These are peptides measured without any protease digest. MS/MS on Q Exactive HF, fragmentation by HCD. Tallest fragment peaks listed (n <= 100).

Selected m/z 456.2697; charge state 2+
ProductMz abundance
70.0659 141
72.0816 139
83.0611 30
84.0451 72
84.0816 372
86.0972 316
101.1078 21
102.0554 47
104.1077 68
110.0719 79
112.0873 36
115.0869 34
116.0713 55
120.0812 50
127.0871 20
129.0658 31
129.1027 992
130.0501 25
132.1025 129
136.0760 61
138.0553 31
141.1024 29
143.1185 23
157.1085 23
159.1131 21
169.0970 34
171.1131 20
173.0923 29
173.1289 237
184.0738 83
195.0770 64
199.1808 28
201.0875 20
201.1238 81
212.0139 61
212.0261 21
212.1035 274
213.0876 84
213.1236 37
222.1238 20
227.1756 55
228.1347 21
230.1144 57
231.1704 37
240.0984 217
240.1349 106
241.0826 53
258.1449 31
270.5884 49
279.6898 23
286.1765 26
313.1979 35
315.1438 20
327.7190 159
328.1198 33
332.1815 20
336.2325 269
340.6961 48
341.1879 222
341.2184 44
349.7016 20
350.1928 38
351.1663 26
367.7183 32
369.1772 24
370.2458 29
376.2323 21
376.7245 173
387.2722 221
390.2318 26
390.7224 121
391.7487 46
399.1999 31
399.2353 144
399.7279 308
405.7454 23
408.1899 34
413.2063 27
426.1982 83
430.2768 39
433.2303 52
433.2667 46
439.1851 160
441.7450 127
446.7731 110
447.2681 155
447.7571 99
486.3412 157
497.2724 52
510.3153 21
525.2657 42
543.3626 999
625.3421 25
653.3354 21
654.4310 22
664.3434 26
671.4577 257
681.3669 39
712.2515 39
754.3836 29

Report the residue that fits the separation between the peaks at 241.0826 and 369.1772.
A difference of 128.0946 is observed; it matches lysine (K), residue mass 128.0950.

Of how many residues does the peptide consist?
The peptide is 8 residues long.

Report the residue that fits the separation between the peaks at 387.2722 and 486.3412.
It works out to 99.0690, which fits valine (V) (residue mass 99.0684).

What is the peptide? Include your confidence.
1. [Gln->pyro-Glu]-QEKGVRVL (confidence 0.99)

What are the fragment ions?
immonium V (72.0816); a(1)+ (84.0451); immonium K-NH3 (84.0816); immonium L/I (86.0972); immonium K (101.1078); immonium E (102.0554); immonium R-NH3 (112.0873); y(1)+ (132.1025); a(2)+ (213.0876); y(2)+ (231.1704); int. EK-H2O (240.1349); b(2)+ (241.0826); int. EK (258.1449); int. GVR (313.1979); y(6)-NH3++ (327.7190); b(6)-H2O++ (332.1815); y(6)++ (336.2325); b(6)++ (341.1879); b(3)-H2O+ (351.1663); b(3)+ (369.1772); y(3)-NH3+ (370.2458); y(3)+ (387.2722); b(7)++ (390.7224); y(7)-H2O++ (391.7487); b(4)-H2O+ (408.1899); b(4)+ (426.1982); precursor-H2O++ (447.2681); precursor-NH3++ (447.7571); y(4)+ (486.3412); a(5)+ (497.2724); b(5)+ (525.2657); y(5)+ (543.3626); y(6)-NH3+ (654.4310); b(6)-NH3+ (664.3434); y(6)+ (671.4577); b(6)+ (681.3669)

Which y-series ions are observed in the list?
y1, y2, y3, y4, y5 and y6.

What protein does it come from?
Actin-related protein 2 (ACTR2, P61160), residues 379 to 386.